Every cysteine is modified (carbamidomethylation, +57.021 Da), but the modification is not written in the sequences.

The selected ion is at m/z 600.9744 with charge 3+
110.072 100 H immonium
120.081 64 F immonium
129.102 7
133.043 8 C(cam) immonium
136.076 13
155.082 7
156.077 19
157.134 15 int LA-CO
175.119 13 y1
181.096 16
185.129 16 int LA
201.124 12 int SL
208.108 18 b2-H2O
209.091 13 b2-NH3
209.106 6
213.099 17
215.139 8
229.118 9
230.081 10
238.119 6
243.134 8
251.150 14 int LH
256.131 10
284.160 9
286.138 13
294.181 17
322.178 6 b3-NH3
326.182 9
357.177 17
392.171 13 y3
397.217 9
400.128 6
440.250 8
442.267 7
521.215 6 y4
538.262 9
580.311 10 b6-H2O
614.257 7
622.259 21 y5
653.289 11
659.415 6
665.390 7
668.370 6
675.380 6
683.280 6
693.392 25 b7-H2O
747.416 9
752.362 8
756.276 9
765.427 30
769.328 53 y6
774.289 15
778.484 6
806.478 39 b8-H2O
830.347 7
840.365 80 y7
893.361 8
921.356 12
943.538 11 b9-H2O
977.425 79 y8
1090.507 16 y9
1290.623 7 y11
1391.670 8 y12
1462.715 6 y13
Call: QPLATSLLHAFTECGR
How sure: high, 99%
Lower-ranked matches: -
Theoretical neutral mass: 1799.8989 Da; Mass error: +1.4 ppm; Matched intensity: 62%; Residues the ladder does not order: Q1-L3, S6-L7, C14-G15

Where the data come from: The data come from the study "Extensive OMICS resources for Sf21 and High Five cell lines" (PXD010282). The study covers Spodoptera frugiperda and Trichoplusia ni. Experimental condition: strain: Sf21; material: cells; extract: tryptic peptides, high pH reversed-phase prefractionated; method: MaxQuant Andromeda peak list, HCD FTMS. Enzymatic digestion was performed using trypsin. The peak lists were processed by MaxQuant, which moves fragments of known charge to their 1+ m/z.